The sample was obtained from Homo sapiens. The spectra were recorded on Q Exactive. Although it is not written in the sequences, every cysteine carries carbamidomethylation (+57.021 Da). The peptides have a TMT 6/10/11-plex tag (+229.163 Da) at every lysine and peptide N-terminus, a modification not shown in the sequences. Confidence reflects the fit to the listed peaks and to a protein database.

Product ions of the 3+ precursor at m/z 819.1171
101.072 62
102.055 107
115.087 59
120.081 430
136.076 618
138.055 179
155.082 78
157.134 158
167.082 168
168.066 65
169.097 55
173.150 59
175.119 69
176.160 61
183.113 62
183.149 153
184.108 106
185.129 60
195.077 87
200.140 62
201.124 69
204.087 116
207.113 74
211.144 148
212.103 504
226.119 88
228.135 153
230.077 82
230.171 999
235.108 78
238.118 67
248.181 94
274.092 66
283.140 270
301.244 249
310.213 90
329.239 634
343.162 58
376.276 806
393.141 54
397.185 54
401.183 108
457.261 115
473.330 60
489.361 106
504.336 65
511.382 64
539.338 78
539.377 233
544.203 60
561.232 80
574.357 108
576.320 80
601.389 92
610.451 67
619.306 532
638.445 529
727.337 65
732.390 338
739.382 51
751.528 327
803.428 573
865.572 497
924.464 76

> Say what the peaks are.
230.171  tag ion
376.276  y1+
329.239  b1+
136.076  Imm-Y
803.428  y4+
619.306  y2+
638.445  b4+
212.103  internal NP
865.572  b6+
732.390  y3+
751.528  b5+
283.140  internal PNA
301.244  a1+
539.377  b3+
157.134  internal LA-CO
183.149  internal PI-CO
228.135  internal IN
211.144  internal PI
184.108  internal NP-CO
310.213  internal PIV
230.077  internal DN
561.232  internal PNAYD
235.108  internal AY
207.113  internal AY-CO
610.451  a4+
511.382  a3+
200.140  internal IN-CO
185.129  internal LA
343.162  internal DNL
393.141  internal YDN
397.185  internal NPNA

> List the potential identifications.
VPIVINPNAYDNLAIY(ph)K
ID confidence: 99%
Other contenders: none

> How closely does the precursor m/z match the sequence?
-1.4 ppm, based on a calculated m/z of 819.1183.

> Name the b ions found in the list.
b1, b3, b4, b5 and b6.

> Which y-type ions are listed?
y1, y2, y3 and y4.

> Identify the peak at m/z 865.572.
The peak at m/z 865.572 is b6+: the first 6 residues (VPIVIN), charge 1+.